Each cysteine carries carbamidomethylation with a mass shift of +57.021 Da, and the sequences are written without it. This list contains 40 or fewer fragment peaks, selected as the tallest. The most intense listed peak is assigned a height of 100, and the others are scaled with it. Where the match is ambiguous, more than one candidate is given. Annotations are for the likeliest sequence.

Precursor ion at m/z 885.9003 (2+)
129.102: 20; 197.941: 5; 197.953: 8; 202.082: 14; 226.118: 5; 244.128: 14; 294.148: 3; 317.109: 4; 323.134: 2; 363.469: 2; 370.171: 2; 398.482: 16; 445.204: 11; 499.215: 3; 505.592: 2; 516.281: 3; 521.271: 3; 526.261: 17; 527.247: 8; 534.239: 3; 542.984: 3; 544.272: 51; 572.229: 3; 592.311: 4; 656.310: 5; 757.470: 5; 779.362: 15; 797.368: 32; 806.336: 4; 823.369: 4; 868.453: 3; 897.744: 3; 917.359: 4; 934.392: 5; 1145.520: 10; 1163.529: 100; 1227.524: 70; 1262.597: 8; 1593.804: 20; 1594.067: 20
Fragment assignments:
m/z 294.148: y2
m/z 656.310: y5
m/z 1227.524: y11
m/z 202.082: b2
m/z 317.109: b3
m/z 445.204: b4
m/z 544.272: b5
m/z 129.102: y1-H2O
m/z 521.271: y4-CH4SO
m/z 592.311: y5-CH4SO
m/z 1163.529: y11-CH4SO
m/z 1262.597: y12-CH4SO
m/z 526.261: b5-H2O
m/z 527.247: b5-NH3
m/z 516.281: a5
m/z 370.171: internal-PSAN
m/z 572.229: internal-PSANSD
Best candidate: NSDKVPSANSDAYQM(+15.99)K
Match confidence: fairly high
Modifications: oxidation on M15; Monoisotopic mass: 1769.7890 Da; Error: -1.7 ppm; Intensity explained: 63%; Backbone bonds with an ion: 6 of 15; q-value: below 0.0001; Neutral mass: 1769.786 Da; Order not fixed by the main ion series: N1-S2, P6-D11, A12-Q14, M15-K16

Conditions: Species: Schistosoma mansoni. The sample: material: esophageal fragment of adult worm; time: adult, 45 days after mouse infection. The protein sample was treated with trypsin for digestion. The mass spectrometer was Q Exactive HF.